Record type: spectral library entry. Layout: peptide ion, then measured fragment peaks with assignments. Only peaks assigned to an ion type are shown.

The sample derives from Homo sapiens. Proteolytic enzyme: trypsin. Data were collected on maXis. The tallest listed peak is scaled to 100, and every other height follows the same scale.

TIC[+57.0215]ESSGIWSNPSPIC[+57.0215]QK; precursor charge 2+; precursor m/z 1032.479
[375.1740, 2] [b3]
[435.2030, 5] [y3]
[504.2090, 2] [b4]
[645.3390, 9] [y5]
[660.2640, 2] [b6-H2O]
[717.2940, 1] [b7-H2O]
[829.4270, 4] [y7]
[848.3830, 5] [b8]
[925.4200, 1] [y16++]
[1016.4570, 2] [b9-H2O]
[1030.4910, 8] [y9]
[1103.4690, 1] [b10-H2O]
[1121.4930, 1] [b10]
[1216.5730, 8] [y10]
[1235.5439, 4] [b11]
[1386.6730, 4] [y12]
[1401.6190, 2] [b13-H2O]
[1419.6270, 3] [b13]
[1473.7209, 1] [y13]
[1560.7330, 3] [y14]
[1629.7720, 3] [b15]
[1849.8320, 5] [y16]
[2063.9460, 100] [prec]
Match confidence: 99%